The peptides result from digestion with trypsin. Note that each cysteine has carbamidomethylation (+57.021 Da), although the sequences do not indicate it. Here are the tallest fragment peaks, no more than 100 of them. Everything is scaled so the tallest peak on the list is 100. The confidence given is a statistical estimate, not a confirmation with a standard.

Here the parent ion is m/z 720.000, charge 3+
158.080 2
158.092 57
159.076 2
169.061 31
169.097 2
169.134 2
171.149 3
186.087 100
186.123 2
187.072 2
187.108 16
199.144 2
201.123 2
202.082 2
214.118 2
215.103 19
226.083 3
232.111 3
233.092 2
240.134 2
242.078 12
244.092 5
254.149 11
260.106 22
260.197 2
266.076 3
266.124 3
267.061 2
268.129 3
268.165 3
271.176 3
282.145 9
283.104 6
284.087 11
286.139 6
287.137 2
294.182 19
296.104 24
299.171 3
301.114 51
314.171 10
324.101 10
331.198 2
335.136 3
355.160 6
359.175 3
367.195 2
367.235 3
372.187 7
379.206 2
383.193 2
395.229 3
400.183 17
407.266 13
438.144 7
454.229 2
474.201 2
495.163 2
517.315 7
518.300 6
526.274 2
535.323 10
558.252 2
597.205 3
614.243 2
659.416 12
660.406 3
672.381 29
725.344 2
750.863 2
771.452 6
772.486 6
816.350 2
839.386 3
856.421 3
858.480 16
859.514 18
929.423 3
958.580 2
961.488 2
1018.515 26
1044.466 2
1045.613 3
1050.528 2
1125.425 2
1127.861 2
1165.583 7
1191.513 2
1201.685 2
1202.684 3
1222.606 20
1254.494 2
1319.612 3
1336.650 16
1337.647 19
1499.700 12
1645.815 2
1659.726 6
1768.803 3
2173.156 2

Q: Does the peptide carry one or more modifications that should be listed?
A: No, nothing to report.

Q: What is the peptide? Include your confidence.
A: NADVVCYNGFCSVHQLFK
Chance of being right: 99%
Lower-ranked matches: n/a

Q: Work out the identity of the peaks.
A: 158.09: a2; 159.08: internal AD-CO; 169.06: b2-NH3; 169.10: internal SV-H2O; 171.15: internal VV-CO; 186.09: b2; 187.07: internal AD; 187.11: internal SV; 199.14: internal VV; 215.10: internal DV; 232.11: internal VC-CO; 260.11: internal VC; 266.12: internal HQ; 268.17: y4++; 283.10: b3-H2O; 284.09: b3-NH3; 286.14: internal ADV; 294.18: y2; 296.10: internal CY-CO; 301.11: b3; 314.17: internal DVV; 324.10: internal CY; 335.14: internal YNG; 359.18: internal VVC; 372.19: a4; 379.21: internal HQL; 400.18: b4; 407.27: y3; 438.14: internal CYN; 474.20: internal DVVC; 495.16: internal CYNG; 517.32: y4-H2O; 518.30: y4-NH3; 526.27: internal HQLF; 535.32: y4; 672.38: y5; 771.45: y6; 858.48: y7; 1018.52: y8; 1165.58: y9; 1222.61: y10; 1319.61: y11-NH3; 1336.65: y11; 1337.65: y11 13C; 1499.70: y12; 1659.73: y13

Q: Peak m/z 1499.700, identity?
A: m/z 1499.700 is due to y12, that is, the last 12 residues (YNGFCSVHQLFK), charge 1+.

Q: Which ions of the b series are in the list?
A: b2, b3 and b4.

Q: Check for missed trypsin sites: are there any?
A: Count: 0.